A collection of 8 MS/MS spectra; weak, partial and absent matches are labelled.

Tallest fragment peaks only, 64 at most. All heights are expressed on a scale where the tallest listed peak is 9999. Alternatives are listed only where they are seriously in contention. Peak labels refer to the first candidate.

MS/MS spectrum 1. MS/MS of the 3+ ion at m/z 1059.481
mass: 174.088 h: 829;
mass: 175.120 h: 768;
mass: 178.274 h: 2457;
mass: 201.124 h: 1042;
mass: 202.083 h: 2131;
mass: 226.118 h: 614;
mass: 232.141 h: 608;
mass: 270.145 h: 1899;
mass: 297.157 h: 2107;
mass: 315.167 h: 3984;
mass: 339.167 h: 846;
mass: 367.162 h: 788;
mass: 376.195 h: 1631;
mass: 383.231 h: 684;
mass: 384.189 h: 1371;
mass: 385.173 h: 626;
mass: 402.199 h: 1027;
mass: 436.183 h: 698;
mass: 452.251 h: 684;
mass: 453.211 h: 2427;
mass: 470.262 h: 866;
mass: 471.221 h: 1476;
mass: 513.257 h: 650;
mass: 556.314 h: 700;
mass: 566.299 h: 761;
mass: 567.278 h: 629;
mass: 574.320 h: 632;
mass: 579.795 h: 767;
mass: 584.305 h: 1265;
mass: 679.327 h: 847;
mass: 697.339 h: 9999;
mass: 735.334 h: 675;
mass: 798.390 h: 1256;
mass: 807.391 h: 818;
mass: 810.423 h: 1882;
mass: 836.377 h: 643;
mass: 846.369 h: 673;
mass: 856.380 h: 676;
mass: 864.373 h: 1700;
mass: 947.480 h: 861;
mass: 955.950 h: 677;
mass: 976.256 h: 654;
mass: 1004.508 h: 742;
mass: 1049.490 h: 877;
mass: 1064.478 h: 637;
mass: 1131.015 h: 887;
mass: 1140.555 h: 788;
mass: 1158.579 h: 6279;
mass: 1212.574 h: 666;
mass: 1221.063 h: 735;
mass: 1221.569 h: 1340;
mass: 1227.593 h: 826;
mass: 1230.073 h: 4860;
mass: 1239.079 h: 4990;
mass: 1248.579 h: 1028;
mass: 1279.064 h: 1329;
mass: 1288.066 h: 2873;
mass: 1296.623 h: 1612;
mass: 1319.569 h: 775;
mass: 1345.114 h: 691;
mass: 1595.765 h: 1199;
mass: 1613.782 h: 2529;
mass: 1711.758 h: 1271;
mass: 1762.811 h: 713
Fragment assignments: no assignments
Proposed sequence: no peptide assigned

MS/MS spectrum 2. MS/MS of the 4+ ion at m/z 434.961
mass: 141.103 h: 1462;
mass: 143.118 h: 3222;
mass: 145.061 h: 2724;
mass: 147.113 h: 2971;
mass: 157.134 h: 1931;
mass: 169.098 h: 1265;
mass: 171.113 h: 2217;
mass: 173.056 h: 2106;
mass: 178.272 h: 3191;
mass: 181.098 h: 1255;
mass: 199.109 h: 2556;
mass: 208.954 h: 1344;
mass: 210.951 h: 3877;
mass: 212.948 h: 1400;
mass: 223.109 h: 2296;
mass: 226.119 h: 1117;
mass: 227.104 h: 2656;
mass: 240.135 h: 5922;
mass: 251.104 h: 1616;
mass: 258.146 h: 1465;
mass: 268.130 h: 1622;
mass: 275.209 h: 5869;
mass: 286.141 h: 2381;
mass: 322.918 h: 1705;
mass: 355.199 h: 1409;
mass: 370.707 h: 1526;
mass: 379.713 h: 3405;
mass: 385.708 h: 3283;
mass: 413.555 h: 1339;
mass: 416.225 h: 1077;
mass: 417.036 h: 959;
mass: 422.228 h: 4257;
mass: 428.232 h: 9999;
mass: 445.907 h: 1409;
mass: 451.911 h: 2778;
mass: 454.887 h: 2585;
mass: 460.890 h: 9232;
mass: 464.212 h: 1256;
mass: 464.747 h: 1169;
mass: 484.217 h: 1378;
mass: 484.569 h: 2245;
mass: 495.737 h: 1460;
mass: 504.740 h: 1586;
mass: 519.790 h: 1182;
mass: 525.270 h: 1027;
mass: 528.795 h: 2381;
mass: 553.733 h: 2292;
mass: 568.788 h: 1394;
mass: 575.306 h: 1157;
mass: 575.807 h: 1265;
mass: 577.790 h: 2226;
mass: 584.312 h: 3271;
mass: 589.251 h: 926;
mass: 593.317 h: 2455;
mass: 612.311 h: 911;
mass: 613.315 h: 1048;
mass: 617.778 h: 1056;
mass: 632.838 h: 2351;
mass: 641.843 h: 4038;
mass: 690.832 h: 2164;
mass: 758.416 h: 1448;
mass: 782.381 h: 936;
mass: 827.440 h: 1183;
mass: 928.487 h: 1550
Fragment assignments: y11(3+) at 460.89, y2 at 275.21, y11-98(2+) at 641.84, y6(2+) at 379.71, y1 at 147.11, a2 at 145.06, y10-98(2+) at 593.32, b3 at 286.14, y9-98(2+) at 528.80, y12(3+) at 484.57, y9(2+) at 577.79, y11(2+) at 690.83, b2 at 173.06, b3-18 at 268.13, y8-98 at 928.49, y6-18(2+) at 370.71, a3 at 258.15, y6 at 758.42, int PEK at 355.20, int PDRD at 484.22, y7-98 at 827.44, y8-98(2+) at 464.75, int PDRDK at 612.31
Proposed sequence: DGLAPEKTS[Phospho]PDRDKK 90%; or DGLAPEKT[Phospho]SPDRDKK 10%
Same sequence; the site is what is uncertain.
Chemical formula: C69H118N21O29P
Share of listed intensity explained: 39%
Stretches of unproven order: D1-G2, P5-E6, K7-S9, P10-D13

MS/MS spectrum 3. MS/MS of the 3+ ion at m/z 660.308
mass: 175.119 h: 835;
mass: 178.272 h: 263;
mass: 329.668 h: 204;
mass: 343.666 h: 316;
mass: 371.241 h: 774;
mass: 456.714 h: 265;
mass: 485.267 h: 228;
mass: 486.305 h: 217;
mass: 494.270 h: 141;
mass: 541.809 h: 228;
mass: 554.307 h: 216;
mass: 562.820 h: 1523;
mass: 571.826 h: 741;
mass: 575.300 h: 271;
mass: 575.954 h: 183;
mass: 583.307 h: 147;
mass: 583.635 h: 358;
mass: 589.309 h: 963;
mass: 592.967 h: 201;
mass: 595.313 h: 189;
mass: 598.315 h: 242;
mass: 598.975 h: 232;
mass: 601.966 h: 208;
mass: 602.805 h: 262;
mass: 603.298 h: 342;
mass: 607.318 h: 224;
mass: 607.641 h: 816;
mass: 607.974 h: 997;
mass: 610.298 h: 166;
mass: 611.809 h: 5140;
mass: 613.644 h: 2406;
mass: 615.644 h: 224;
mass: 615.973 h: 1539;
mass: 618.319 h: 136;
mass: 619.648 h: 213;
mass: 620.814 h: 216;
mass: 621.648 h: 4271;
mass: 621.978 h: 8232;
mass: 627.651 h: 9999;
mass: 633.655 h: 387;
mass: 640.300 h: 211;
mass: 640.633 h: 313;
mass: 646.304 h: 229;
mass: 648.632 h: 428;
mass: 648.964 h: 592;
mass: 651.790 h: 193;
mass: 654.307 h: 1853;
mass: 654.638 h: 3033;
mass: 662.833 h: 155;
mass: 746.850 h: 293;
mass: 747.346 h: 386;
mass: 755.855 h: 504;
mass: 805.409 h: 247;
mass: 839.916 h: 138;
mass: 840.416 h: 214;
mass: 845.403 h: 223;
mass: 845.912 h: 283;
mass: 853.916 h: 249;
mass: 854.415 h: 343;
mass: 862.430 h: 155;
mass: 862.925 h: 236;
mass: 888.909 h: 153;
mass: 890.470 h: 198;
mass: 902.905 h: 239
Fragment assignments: no assignments
Proposed sequence: unassigned

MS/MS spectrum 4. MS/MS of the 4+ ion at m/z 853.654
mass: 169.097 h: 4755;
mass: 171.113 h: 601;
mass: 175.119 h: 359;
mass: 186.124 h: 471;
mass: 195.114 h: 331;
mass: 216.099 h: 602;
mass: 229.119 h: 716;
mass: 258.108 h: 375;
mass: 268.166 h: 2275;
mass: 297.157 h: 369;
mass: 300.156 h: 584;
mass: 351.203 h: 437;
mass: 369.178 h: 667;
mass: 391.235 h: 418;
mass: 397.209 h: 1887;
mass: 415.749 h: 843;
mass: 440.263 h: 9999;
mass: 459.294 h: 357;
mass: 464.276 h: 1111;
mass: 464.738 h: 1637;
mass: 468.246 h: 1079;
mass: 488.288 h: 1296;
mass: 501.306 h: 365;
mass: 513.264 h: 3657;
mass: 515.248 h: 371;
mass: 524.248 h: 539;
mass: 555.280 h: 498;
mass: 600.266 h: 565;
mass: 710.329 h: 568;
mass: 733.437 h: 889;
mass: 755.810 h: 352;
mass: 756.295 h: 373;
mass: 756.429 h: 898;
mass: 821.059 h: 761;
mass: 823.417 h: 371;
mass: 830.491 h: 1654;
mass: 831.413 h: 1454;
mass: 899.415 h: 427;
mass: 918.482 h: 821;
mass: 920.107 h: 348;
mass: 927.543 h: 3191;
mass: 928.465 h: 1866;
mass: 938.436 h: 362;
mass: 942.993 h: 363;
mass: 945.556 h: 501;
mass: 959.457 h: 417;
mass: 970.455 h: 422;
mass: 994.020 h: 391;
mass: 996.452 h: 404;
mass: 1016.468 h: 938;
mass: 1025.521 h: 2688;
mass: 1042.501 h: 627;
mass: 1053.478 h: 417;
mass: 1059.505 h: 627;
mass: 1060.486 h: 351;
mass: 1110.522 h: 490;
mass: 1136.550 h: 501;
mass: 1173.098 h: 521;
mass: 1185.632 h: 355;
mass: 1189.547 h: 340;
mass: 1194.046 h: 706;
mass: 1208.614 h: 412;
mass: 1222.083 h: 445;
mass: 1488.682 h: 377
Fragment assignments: no assignments
Proposed sequence: no peptide assigned

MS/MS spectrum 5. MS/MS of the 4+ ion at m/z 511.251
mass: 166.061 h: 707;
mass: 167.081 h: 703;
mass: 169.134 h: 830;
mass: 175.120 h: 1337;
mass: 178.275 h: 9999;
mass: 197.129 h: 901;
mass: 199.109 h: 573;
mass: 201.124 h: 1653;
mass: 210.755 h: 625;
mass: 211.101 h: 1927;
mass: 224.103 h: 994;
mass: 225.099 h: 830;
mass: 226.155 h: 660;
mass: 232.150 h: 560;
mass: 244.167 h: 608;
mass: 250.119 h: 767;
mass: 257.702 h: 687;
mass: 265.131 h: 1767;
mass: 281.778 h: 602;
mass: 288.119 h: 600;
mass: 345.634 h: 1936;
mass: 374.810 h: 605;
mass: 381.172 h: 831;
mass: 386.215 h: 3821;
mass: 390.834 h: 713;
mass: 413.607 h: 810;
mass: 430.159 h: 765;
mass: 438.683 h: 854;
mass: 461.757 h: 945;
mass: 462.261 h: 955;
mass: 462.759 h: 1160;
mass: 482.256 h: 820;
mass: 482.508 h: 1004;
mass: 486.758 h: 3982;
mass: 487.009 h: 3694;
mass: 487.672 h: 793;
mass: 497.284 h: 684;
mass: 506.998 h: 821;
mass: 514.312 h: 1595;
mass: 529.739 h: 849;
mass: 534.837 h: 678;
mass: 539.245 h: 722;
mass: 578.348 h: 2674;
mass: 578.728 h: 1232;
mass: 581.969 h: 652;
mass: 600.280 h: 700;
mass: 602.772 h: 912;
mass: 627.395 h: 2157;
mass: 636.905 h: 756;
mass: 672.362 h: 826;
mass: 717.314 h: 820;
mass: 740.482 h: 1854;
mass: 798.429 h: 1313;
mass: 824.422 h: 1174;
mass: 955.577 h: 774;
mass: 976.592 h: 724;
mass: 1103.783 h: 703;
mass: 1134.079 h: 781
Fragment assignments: precursor-98(4+) at 486.76, y3 at 386.22, precursor-98(4+) isotope at 487.01, y10(2+) at 578.35, y5 at 627.40, b7-98(2+) at 345.63, y6 at 740.48, y4 at 514.31, y1 at 175.12, b11-18(2+) at 578.73, b12-98(2+) at 602.77, b9-98(2+) at 438.68, b2 at 225.10, precursor-17(4+) at 507.00, b9(2+) at 487.67, y8 at 955.58, y4-17 at 497.28, y9(2+) at 534.84, b6-98(2+) at 288.12
Proposed sequence: HSSHGS[Phospho]DVSLSQILKPNR 55%; or HSS[Phospho]HGSDVSLSQILKPNR 35%; or HS[Phospho]SHGSDVSLSQILKPNR 5%
Same sequence; the site is what is uncertain.

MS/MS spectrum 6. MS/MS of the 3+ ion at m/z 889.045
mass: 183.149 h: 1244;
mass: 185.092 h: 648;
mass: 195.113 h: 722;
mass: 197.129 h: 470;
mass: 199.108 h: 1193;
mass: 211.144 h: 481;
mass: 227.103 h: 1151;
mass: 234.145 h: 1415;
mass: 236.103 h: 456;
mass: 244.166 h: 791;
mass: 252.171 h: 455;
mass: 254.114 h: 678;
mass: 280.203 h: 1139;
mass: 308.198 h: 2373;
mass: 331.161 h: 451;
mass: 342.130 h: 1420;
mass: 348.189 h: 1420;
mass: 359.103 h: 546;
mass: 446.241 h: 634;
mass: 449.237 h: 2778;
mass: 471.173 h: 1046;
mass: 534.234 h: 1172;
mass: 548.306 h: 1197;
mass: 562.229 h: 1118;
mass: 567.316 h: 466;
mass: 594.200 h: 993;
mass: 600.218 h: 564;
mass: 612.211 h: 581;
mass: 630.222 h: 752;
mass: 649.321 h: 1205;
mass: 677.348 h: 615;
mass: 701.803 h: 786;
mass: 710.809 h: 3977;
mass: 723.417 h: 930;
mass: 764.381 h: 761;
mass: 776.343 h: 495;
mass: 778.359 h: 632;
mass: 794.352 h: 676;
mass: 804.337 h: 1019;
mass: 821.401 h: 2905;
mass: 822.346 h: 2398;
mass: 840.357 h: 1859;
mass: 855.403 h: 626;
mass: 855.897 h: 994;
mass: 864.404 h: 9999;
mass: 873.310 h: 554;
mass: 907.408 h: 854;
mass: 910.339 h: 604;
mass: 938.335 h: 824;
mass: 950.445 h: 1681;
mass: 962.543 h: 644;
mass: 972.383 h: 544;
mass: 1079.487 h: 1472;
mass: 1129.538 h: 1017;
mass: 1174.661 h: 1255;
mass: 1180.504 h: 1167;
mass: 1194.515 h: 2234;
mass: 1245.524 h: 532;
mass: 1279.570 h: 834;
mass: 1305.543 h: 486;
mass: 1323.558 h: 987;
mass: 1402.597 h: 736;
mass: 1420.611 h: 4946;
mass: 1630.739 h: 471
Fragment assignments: y16(2+) at 864.40, y13 at 1420.61, y13(2+) at 710.81, y8 at 821.40, y4 at 449.24, int PLP at 308.20, y11 at 1194.52, b8-98 at 840.36, y9 at 950.45, y10 at 1079.49, int PED at 342.13, y3 at 348.19, y2 at 234.15, int PL-28 at 183.15, int PPLPED at 649.32, y5 at 548.31, int PE-28 at 199.11, int PE at 227.10, int PEDE at 471.17, y16-17(2+) at 855.90, y12 at 1323.56, b8 at 938.34, y13-18(2+) at 701.80, y7 at 764.38, b6-98 at 630.22, y13-18 at 1402.60, int PP at 195.11, int PS at 185.09, y16-18(2+) at 855.40, y6 at 677.35, a8 at 910.34, int PEDEE at 600.22, b3-98 at 359.10, b11 at 1245.52, y12-18 at 1305.54, int PL at 211.14, y15 at 1630.74, y3-17 at 331.16
Proposed sequence: EC[Carbamidomethyl]S[Phospho]PSSPLPPLPEDEEGSEVTNSK 45%; or EC[Carbamidomethyl]SPSS[Phospho]PLPPLPEDEEGSEVTNSK 40%; or EC[Carbamidomethyl]SPS[Phospho]SPLPPLPEDEEGSEVTNSK 10%
Same sequence; the site is what is uncertain.

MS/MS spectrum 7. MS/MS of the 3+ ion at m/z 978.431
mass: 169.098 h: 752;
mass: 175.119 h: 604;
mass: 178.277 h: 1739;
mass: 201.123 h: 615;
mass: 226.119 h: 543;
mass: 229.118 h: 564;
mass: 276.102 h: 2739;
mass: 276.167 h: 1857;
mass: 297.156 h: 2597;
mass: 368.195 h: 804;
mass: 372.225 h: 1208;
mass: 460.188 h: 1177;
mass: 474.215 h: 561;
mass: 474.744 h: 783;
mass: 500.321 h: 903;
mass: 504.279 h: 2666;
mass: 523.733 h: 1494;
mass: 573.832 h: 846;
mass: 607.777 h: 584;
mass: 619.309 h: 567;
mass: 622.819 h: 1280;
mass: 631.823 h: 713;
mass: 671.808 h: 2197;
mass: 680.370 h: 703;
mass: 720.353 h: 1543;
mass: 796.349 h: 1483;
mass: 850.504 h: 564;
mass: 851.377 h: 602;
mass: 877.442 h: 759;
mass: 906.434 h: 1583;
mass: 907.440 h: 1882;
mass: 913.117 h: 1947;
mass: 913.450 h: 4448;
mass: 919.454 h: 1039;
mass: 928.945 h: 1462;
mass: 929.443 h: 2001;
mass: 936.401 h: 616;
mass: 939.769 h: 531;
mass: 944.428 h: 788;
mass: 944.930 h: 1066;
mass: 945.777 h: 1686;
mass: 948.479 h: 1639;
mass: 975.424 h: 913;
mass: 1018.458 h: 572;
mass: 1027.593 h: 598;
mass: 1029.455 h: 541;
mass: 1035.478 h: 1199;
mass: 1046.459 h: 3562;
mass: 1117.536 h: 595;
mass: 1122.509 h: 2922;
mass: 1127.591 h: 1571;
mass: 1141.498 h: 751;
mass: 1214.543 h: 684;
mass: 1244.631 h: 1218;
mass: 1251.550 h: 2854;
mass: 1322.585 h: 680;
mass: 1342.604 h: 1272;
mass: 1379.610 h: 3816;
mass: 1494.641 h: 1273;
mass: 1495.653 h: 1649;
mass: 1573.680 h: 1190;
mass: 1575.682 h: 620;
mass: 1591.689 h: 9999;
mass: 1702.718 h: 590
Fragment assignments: y14 at 1591.69, y12 at 1379.61, b8 at 1046.46, y9 at 1122.51, y10 at 1251.55, y4 at 504.28, int PAQ at 297.16, b11(2+) at 671.81, y2 at 276.17, precursor-98(3+) at 945.78, y13 isotope at 1495.65, b8-98 at 948.48, y7 at 906.43, y6 at 720.35, b8(2+) at 523.73, y14(2+) at 796.35, b11-98(2+) at 622.82, y13 at 1494.64, b11 at 1342.60, b11-98 at 1244.63, y8 at 1035.48, y14-18 at 1573.68, y17(2+) isotope at 944.93, b7 at 975.42, int APAQ at 368.20, y17(2+) at 944.43, b8-98(2+) at 474.74, b7-98 at 877.44, int AP at 169.10, b10 at 1214.54, y11 at 1322.59, int TV at 201.12, y1 at 175.12, y15-18(2+) at 851.38, y15-17 at 1702.72, b10(2+) at 607.78, y8-17 at 1018.46, y5 at 619.31, int VE at 229.12, int QP at 226.12
Proposed sequence: KRRS[Phospho]S[Phospho]TVAPAQPDGAESEWTDVETR 55%; or KRRS[Phospho]ST[Phospho]VAPAQPDGAESEWTDVETR 20%; or KRRSS[Phospho]T[Phospho]VAPAQPDGAESEWTDVETR 20%
Same sequence; the site is what is uncertain.

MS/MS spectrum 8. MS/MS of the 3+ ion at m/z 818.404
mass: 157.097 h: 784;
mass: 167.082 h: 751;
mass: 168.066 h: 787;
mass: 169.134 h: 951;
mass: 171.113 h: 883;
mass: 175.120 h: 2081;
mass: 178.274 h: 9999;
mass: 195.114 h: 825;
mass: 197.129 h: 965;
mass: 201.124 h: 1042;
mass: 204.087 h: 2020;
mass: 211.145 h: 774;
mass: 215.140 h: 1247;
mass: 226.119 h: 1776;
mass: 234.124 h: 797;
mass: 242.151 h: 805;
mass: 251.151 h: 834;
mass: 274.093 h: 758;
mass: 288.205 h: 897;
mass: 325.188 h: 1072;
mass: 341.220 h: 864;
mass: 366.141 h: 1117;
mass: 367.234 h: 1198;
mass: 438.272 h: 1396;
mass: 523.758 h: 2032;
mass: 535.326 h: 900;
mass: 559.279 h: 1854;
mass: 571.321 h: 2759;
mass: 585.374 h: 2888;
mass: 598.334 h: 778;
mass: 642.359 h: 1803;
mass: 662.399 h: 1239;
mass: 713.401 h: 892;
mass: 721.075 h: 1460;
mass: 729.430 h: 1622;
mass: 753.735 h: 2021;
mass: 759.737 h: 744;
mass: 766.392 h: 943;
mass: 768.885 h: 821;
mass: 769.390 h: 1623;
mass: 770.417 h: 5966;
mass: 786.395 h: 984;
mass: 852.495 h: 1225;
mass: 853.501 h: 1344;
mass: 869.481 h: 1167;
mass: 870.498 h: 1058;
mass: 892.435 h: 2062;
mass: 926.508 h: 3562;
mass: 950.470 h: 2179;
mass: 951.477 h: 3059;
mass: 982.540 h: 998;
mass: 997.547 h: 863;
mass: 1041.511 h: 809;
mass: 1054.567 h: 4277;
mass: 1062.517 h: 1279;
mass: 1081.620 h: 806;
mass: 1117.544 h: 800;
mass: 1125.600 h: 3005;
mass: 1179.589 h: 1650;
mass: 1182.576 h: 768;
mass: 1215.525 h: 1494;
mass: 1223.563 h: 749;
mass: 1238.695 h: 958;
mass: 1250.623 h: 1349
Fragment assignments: y8 at 770.42, y12 at 1054.57, y10 at 926.51, y13 at 1125.60, y5 at 571.32, y1 at 175.12, b9-98 at 892.44, b11-98(2+) at 523.76, b12-98(2+) at 559.28, y6 at 642.36, int PGA at 226.12, b12 at 1215.53, y9 at 869.48, y9 isotope at 870.50, y14 at 1238.70, b7 at 766.39, y7 at 713.40, y11 at 997.55, int ALG at 242.15, b12-98 at 1117.54
Proposed sequence: HSYPPALGS[Phospho]PGALAGAGVGAAGPLER 90%; or HS[Phospho]YPPALGSPGALAGAGVGAAGPLER 5%
Same sequence; the site is what is uncertain.
Chemical formula: C105H166N31O35P
Share of listed intensity explained: 40%
Stretches of unproven order: H1-L7, G8-A12, G22-E25

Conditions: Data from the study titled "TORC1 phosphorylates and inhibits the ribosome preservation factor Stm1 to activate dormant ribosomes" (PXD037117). The study covers Saccharomyces cerevisiae and Homo sapiens. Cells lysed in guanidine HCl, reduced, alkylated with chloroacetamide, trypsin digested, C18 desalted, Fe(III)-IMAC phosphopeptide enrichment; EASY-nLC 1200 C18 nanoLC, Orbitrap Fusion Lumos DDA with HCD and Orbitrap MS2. Which instrument? Orbitrap Fusion Lumos.